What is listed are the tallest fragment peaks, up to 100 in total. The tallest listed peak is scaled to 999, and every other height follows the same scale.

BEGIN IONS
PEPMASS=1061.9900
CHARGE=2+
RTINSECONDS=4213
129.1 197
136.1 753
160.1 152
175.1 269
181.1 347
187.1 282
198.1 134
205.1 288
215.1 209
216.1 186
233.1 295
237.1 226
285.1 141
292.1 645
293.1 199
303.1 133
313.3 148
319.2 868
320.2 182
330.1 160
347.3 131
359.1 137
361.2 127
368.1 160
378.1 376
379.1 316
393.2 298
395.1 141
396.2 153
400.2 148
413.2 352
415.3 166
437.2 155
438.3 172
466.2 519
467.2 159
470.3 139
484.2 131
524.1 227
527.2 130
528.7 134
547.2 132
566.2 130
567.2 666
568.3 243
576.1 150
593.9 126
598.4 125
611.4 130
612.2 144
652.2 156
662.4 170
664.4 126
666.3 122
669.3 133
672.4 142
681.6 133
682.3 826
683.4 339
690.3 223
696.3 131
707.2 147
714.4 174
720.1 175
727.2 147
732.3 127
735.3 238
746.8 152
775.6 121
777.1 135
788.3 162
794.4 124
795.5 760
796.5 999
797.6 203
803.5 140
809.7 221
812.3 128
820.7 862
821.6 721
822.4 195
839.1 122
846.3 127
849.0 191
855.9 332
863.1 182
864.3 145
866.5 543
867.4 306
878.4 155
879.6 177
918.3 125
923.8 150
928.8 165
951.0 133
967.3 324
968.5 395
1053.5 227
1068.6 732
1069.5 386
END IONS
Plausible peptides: {"MTYQSGGSSGVTTALDTFGSR": "very high, 99%"}
Monoisotopic mass: 2121.9637 Da
Precursor error: +0.8 ppm
Intensity explained: 39%
Bond coverage: 14 of 20
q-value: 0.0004
Observed mass: 2121.965 Da
Order taken from the database: M1-T2, G6-S8, S9-V11, G19-S20
Assigned peaks:
  136.1 imm(Y)
  175.1 y1
  205.1 a2
  215.1 b2-H2O
  233.1 b2
  319.2 y3
  378.1 b3-H2O
  396.2 b3
  466.2 y4
  467.2 y4 isotope
  524.1 b4
  567.2 y5
  568.3 y5 isotope
  611.4 b5
  682.3 y6
  683.4 y6 isotope
  707.2 b7-H2O
  794.4 b8-H2O
  795.5 y7
  812.3 b8
  866.5 y8
  867.4 y8 isotope
  967.3 y9
  1068.6 y10
  1069.5 y10 isotope

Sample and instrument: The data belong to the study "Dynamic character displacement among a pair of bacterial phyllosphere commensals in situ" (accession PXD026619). Organisms in this study: Rhizobium sp. Leaf68 and Sphingomonas sp. Leaf257. Digested with trypsin. Spectra were acquired by HCD fragmentation; the instrument was Orbitrap Fusion. Expect fragment mass errors of up to 0.5 m/z.